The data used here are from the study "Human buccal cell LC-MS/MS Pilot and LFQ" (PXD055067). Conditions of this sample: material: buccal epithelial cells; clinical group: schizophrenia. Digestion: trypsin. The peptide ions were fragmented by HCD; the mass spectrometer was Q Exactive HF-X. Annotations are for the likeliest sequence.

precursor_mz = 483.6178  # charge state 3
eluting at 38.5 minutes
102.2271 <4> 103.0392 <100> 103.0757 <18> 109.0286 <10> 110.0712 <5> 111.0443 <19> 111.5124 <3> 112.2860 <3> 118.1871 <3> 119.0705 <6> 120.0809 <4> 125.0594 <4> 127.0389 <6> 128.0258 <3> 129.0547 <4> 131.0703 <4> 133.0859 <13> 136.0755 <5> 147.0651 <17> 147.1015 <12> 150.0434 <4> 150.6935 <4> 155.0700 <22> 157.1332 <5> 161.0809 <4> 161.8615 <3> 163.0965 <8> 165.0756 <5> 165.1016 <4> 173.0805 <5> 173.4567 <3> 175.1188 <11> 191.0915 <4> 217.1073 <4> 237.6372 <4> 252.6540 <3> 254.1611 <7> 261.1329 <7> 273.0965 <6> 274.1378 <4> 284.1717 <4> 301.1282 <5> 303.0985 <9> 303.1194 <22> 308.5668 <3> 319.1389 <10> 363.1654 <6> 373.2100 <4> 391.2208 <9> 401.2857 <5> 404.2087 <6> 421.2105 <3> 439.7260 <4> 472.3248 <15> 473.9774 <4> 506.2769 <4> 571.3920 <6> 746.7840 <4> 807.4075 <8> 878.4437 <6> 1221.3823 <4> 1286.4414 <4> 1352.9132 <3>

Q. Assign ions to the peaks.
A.
- 175.12: y1 +R
- 401.29: y3 +LL
- 472.32: y4 +A
- 571.39: y5 +V
- 254.16: b2 +RP
- 391.22: b3 +H
- 252.65: b4(2+) +L
- 807.41: b7 +TSD
- 404.21: b7(2+)
- 878.44: b8 +A
- 439.73: b8(2+)
- 119.07: b2-17(2+)
- 373.21: b3-18
- 110.07: imm. H

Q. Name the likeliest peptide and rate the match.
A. RPHLTSDAVALLR (0.99)

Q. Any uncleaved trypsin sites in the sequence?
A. No site was missed.